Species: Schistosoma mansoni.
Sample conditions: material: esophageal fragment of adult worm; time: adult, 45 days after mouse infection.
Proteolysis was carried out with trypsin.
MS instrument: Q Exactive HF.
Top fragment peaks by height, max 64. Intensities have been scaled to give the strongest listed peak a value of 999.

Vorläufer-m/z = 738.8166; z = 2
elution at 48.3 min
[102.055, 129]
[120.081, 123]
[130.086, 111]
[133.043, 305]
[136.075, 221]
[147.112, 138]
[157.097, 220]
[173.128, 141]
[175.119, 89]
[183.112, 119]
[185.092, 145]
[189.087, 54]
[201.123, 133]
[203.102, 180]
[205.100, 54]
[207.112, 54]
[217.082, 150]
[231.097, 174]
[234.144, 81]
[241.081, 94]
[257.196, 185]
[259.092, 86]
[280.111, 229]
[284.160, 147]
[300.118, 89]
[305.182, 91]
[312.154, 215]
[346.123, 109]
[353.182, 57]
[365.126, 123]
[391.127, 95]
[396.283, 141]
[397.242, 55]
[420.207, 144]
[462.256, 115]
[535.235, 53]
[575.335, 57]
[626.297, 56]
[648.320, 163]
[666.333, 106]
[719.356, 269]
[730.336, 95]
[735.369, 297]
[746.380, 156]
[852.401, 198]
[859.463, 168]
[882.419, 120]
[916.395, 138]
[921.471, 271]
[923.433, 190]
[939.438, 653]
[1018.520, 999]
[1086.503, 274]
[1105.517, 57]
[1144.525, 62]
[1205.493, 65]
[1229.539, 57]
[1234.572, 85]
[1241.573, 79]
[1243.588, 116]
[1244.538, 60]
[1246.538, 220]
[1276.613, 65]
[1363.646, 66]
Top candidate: TEC[Carbamidomethyl]FGYALDDASK
Confidence: 99%
Share of listed intensity explained: 37%
Cleavages seen: 11 of 12
Protein's organism: Schistosoma mansoni
Measured neutral mass: 1475.619 Da
Fragment ions: 939.438 y9 | 133.043 immonium C(cam) | 1086.503 y10 | 719.356 y7 | 136.075 immonium Y | 1246.538 y11 | 203.102 a2 | 231.097 b2 | 648.320 y6 | 420.207 y4 | 147.112 y1 | 102.055 immonium E | 365.126 internal C[Carbamidomethyl]FG | 120.081 immonium F | 882.419 y8 | 130.086 y1-NH3 | 391.127 b3 | 305.182 y3 | 234.144 y2 | 535.235 y5